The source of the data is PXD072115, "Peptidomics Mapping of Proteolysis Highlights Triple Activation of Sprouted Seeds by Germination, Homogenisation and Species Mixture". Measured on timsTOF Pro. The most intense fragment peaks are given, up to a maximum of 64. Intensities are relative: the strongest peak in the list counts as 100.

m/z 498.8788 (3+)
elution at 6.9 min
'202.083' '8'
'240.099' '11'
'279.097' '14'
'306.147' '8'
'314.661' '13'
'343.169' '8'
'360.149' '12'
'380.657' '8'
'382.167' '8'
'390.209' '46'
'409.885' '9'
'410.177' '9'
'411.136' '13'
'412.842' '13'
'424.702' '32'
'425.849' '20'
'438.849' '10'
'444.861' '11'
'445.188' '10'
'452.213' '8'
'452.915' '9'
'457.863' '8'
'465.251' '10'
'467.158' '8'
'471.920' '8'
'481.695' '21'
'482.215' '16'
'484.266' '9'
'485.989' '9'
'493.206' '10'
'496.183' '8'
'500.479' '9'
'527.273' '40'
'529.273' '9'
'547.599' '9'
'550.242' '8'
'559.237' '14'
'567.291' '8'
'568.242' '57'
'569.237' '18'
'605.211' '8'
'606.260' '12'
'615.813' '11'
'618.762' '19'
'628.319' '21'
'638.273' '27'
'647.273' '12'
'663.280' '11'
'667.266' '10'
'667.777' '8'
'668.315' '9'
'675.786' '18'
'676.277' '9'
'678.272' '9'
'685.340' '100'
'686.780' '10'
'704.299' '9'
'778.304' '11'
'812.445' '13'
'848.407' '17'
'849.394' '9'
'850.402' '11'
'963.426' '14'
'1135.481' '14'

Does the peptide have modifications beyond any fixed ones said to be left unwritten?
The answer is no.

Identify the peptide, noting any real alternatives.
SGGGTGDDYGTHNTR (confidence 0.99)

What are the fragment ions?
y3 390.21; y4 527.27; y5 628.32; y5^2 314.66; y6 685.34; y6^2 343.17; y7 848.41; y7^2 424.70; y8 963.43; y8^2 482.22; y10 1135.48; y10^2 568.24; y11^2 618.76; y12^2 647.27; y13^2 675.79; y14^2 704.30; b3 202.08; b5 360.15; y5-NH3^2 306.15; y6-NH3 668.32; y10-H2O^2 559.24; y12-H2O^2 638.27; y13-NH3^2 667.27; p-NH3^3 493.21; internal-DY 279.10; internal-GTHN 410.18

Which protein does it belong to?
Dehydrin DHN3 (DHN, A0A1S2Z0P8, Cicer arietinum), residues 78 to 92.

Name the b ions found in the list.
b3 and b5.

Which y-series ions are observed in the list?
y3, y4, y5, y6, y7, y8, y10, y11, y12, y13 and y14.

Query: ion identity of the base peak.
Ion: y6. m/z: 685.340. Corresponds to the last 6 residues (GTHNTR), charge 1+.